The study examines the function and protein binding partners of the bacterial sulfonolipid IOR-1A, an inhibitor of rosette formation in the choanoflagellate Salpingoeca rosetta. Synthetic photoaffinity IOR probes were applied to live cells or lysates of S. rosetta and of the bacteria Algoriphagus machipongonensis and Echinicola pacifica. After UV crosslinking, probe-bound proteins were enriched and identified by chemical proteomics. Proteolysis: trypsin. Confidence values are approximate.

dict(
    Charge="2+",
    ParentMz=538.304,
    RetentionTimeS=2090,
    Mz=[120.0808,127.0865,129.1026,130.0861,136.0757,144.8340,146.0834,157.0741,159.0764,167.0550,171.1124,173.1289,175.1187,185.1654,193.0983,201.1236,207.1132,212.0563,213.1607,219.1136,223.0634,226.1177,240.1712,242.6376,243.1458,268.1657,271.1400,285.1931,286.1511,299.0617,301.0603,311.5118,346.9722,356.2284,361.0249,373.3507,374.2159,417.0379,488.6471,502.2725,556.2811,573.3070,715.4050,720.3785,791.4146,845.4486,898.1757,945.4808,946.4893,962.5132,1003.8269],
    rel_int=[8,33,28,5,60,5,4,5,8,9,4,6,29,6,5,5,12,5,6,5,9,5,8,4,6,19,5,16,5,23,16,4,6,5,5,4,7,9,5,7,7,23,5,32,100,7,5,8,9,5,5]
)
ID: IK[Carbamyl]AFAQAQR - strong
Modified residues: carbamylation on K2
Explained intensity: 47%
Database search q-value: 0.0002
Protein match: Histidine biosynthesis trifunctional protein (PTSG_05145, F2UAM5)
Position in protein: 533-541
Observed mass: 1074.593 Da
Fragment matches: 175.12 y1; 374.22 y3; 502.27 y4; 573.31 y5; 720.38 y6; 791.41 y7; 962.51 y8; 285.19 b2; 356.23 b3; 286.15 y2-NH3; 556.28 y5-NH3; 945.48 y8-NH3; 268.17 b2-NH3; 243.15 b4-H2O++; 219.11 internal AF; 271.14 internal AQA; 120.08 imm(F); 946.49 y8-NH3 iso1